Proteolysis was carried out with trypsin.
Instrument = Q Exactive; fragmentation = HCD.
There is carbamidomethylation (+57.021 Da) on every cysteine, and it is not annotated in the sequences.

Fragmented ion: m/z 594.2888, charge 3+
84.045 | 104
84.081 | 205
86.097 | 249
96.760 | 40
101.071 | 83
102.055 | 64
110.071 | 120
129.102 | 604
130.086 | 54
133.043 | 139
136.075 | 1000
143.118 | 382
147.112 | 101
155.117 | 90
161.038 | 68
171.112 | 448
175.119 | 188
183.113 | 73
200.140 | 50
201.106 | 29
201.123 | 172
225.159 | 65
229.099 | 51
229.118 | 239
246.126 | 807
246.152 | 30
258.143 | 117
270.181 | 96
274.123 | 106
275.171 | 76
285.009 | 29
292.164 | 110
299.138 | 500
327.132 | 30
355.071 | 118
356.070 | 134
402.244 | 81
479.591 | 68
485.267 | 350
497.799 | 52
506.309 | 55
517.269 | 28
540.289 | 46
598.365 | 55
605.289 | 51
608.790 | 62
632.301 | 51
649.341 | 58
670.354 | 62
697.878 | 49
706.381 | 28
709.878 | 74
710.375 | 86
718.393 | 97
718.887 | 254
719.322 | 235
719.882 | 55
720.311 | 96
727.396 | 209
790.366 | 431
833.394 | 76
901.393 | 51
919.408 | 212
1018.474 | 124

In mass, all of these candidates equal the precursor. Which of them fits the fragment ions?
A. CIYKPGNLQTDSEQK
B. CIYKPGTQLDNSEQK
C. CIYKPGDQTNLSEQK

The answer is B, CIYKPGTQLDNSEQK. Tally of matched b and y ions: 6 for A, 8 for B and 5 for C.

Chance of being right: 98%
Peak annotations:
147.112 y1 +K
275.171 y2 +Q
246.126 y4^2 +SE
605.289 y5 +N
720.311 y6 +D
833.394 y7 +L
608.790 y11^2
274.123 b2 +CI
129.102 y1-H2O
130.086 y1-NH3
258.143 y2-NH3
133.043 a1
84.045 Imm-E-H2O
84.081 Imm-K-NH3
86.097 Imm-L/I
101.071 Imm-Q
102.055 Imm-E
136.075 Imm-Y
Probable co-eluting peptide: AVVEASDDNIR (2+), giving b2 171.112, y1 175.119, b3 270.181, y3 402.244, y4 517.269, y5 632.301, y7 790.366, b9 901.393, y8 919.408, y9 1018.474